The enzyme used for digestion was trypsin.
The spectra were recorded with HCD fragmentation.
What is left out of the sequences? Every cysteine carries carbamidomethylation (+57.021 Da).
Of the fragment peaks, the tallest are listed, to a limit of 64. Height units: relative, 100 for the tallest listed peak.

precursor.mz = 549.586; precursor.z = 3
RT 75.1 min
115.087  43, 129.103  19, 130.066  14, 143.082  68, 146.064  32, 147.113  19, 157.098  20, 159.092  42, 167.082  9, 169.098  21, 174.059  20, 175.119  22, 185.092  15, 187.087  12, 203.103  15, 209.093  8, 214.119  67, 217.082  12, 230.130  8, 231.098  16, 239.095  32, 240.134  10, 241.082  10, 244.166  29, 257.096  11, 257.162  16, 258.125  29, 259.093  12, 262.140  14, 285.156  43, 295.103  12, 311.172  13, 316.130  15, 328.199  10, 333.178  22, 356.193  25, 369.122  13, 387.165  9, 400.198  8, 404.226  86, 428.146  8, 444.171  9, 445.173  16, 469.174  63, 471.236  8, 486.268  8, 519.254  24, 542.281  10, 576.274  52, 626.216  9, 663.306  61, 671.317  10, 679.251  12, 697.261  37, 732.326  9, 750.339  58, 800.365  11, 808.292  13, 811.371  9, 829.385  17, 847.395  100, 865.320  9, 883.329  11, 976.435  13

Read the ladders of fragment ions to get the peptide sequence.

For the precursor at m/z 549.586 in charge state 3+, the neutral mass is 1645.736 Da.

y ions: C-terminus first, starting mass water plus a proton (19.018):
y1 175.119: +156.101 = R
y? 404.226: +229.107 = a gap that could be Q + T
y? 519.254: +115.028 = tentatively D
y? 576.274: +57.020 = G
y? 663.306: +87.032 = S
y? 750.339: +87.033 = S
y? 847.395: +97.056 = P
y? 976.435: +129.040 = E
Last y ion to whole peptide (MH+): 670.31 = residues not identified by this step

Reading the b ions from the N-terminus, with a proton (1.007) as the start:
b2 143.082: +142.075 = tentatively A + A
b3 214.119: +71.037 = A
b4 285.156: +71.037 = A
b5 356.193: +71.037 = A
b7 671.317: +315.124 = a gap that could be E + W
b8 800.365: +129.048 = E

What the steps support is <gap 142.075>AAA<gap 315.124>EPSSG<gap 115.028><gap 229.107>R; they leave the rest open.

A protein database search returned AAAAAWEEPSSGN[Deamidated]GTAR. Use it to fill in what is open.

AA weighs 142.074, for the gap of 142.075.
WE weighs 315.122, for the gap of 315.124.
N[Deamidated] weighs 115.027, for the gap of 115.028.
GTA weighs 229.106, for the gap of 229.107.
Total: 1645.733 Da calculated, 1645.736 Da from the precursor.

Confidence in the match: very high
Fragment ions: 115.087: a2, 143.082: b2, 157.098: int. PS-CO, 159.092: immonium W, 167.082: int. PS-H2O, 175.119: y1, 185.092: int. PS, 214.119: b3, 230.130: int. AW-CO, 231.098: int. EE-CO, 241.082: int. EE-H2O, 257.162: a4, 258.125: int. AW, 259.093: int. EE, 285.156: b4, 316.130: int. WE, 328.199: a5, 356.193: b5, 387.165: int. AWE, 400.198: int. AAAW, 404.226: y4, 444.171: int. PSSGN[Deamidated], 445.173: int. WEE, 519.254: y5, 576.274: y6, 663.306: y7, 671.317: b7, 732.326: y8-H2O, 750.339: y8, 800.365: b8, 829.385: y9-H2O, 847.395: y9, 976.435: y10